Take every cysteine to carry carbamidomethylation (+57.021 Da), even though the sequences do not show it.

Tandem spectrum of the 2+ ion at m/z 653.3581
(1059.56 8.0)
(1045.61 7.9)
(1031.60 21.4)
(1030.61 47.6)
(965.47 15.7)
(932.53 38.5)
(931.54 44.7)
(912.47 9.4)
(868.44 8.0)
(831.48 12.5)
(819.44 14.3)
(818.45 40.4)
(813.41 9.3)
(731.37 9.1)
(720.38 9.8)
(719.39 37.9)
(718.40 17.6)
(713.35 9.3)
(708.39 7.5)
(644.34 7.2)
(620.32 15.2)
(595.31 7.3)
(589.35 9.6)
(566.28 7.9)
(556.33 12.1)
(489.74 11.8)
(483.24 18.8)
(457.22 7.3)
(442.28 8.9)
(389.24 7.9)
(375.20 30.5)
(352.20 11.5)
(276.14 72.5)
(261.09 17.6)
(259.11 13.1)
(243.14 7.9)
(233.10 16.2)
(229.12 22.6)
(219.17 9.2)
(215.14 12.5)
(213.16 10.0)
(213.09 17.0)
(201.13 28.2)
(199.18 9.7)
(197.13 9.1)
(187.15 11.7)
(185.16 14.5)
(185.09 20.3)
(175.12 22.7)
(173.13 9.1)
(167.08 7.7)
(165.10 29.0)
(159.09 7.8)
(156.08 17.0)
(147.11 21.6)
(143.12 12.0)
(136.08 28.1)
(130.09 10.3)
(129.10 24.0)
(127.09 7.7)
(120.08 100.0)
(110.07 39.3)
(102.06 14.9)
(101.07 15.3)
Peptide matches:
- EMITLETVLEK	99%
Error: +9.1 ppm; Explained intensity: 17%; Bonds covered: 6 of 10; Organism: Homo sapiens; Measured neutral mass: 1304.702 Da; Residues whose order the peaks leave open: E1-M2, E6-V8, L9-E10
Annotation:
(1059.56 8.0) "?"
(1045.61 7.9) "y9"
(1031.60 21.4) "?"
(1030.61 47.6) "?"
(965.47 15.7) "?"
(932.53 38.5) "y8"
(931.54 44.7) "?"
(912.47 9.4) "?"
(868.44 8.0) "?"
(831.48 12.5) "y7"
(819.44 14.3) "?"
(818.45 40.4) "?"
(813.41 9.3) "?"
(731.37 9.1) "?"
(720.38 9.8) "?"
(719.39 37.9) "?"
(718.40 17.6) "y6"
(713.35 9.3) "?"
(708.39 7.5) "?"
(644.34 7.2) "precursor-H2O 2+"
(620.32 15.2) "?"
(595.31 7.3) "?"
(589.35 9.6) "?"
(566.28 7.9) "?"
(556.33 12.1) "?"
(489.74 11.8) "?"
(483.24 18.8) "?"
(457.22 7.3) "b4-H2O"
(442.28 8.9) "?"
(389.24 7.9) "y3"
(375.20 30.5) "?"
(352.20 11.5) "?"
(276.14 72.5) "?"
(261.09 17.6) "b2"
(259.11 13.1) "?"
(243.14 7.9) "?"
(233.10 16.2) "a2"
(229.12 22.6) "?"
(219.17 9.2) "?"
(215.14 12.5) "?"
(213.16 10.0) "?"
(213.09 17.0) "?"
(201.13 28.2) "?"
(199.18 9.7) "?"
(197.13 9.1) "?"
(187.15 11.7) "?"
(185.16 14.5) "?"
(185.09 20.3) "?"
(175.12 22.7) "?"
(173.13 9.1) "?"
(167.08 7.7) "?"
(165.10 29.0) "?"
(159.09 7.8) "?"
(156.08 17.0) "?"
(147.11 21.6) "y1"
(143.12 12.0) "?"
(136.08 28.1) "?"
(130.09 10.3) "y1-NH3"
(129.10 24.0) "y1-H2O"
(127.09 7.7) "?"
(120.08 100.0) "?"
(110.07 39.3) "?"
(102.06 14.9) "a1"
(101.07 15.3) "?"

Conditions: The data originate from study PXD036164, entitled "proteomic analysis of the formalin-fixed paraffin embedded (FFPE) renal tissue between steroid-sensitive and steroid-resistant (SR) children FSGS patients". Origin (species): Homo sapiens. Conditions of this sample: material: kidney biopsy, formalin-fixed paraffin-embedded; clinical group: focal segmental glomerulosclerosis (children). Digestion was done with trypsin. Instrument and fragmentation method: Q Exactive HF, HCD.